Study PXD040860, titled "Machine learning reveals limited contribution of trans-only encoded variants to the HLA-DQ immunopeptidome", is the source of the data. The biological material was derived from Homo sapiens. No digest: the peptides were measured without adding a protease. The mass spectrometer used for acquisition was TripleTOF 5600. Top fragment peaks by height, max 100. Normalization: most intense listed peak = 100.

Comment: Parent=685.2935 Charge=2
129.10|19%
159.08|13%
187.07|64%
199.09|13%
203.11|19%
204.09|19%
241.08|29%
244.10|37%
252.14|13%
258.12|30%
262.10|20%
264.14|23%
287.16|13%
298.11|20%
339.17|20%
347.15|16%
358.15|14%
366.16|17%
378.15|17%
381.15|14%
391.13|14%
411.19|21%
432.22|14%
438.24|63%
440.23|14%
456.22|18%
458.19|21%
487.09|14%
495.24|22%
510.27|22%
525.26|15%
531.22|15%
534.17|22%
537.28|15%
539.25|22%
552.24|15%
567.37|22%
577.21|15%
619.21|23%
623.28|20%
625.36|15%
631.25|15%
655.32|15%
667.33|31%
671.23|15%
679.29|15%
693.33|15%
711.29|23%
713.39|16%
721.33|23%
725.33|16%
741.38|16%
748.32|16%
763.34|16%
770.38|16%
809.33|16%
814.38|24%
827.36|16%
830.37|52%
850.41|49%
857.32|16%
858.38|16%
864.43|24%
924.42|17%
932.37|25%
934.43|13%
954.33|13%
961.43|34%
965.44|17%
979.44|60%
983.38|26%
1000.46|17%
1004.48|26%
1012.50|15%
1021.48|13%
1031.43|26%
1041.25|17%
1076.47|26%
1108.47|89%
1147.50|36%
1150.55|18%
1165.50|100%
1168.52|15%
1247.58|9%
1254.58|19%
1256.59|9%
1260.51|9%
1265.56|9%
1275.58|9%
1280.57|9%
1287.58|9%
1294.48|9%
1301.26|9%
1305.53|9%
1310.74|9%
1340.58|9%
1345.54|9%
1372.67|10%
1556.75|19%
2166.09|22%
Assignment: SPPGVGPEEEEGEG - confident, 98%
Formula: C56H84N14O26 | Theoretical neutral mass: 1368.5681 Da | Bonds covered: 8 of 13 | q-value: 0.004 | Observed mass: 1368.572 Da | Order taken from the database: S1-G4, P7-E8, E13-G14
Fragment annotation: 187.07 (y2-H2O), 244.10 (y3-H2O), 252.14 (internal PPG), 262.10 (y3), 264.14 (b3-H2O), 339.17 (b4), 438.24 (b5), 495.24 (b6), 721.33 (b8), 850.41 (b9), 857.32 (y8-H2O), 932.37 (y9), 961.43 (b10-H2O), 979.44 (b10), 1031.43 (y10), 1108.47 (b11), 1147.50 (b12-H2O), 1165.50 (b12)